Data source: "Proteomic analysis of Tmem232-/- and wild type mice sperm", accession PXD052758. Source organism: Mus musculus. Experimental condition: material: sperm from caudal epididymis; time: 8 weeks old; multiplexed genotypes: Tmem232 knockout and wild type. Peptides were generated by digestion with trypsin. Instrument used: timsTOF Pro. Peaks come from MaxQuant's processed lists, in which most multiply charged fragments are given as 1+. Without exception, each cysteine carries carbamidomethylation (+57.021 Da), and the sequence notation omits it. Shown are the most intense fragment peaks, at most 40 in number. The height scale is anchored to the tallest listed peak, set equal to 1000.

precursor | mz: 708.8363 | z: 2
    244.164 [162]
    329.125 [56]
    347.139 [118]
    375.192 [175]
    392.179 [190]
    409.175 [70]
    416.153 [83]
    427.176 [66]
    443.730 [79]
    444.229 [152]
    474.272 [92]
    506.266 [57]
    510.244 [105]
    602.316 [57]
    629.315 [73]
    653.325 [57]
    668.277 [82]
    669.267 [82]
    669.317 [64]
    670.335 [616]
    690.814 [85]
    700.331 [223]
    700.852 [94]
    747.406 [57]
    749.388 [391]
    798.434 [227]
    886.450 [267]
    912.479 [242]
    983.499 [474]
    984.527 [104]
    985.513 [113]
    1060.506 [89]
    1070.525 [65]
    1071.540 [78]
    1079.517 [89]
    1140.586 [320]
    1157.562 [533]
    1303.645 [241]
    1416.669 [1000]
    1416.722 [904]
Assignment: CVSSPHFQVAER
How sure: 0.99
Modified residues: only the fixed ones | Elemental formula: C60H93N19O19S | Theoretical neutral mass: 1415.6616 Da | Precursor error: -2.5 ppm | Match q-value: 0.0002 | Precursor neutral mass: 1415.658 Da
Assignments: 329.125 is b3-H2O | 347.139 is b3 | 375.192 is y3 | 416.153 is b4-H2O | 443.730 is y7 2+ | 474.272 is y4 | 510.244 is internal PHFQ | 602.316 is y5 | 668.277 is b6 | 700.331 is p-NH3 2+ | 749.388 is y6 | 886.450 is y7 | 983.499 is y8 | 1070.525 is y9 | 1157.562 is y10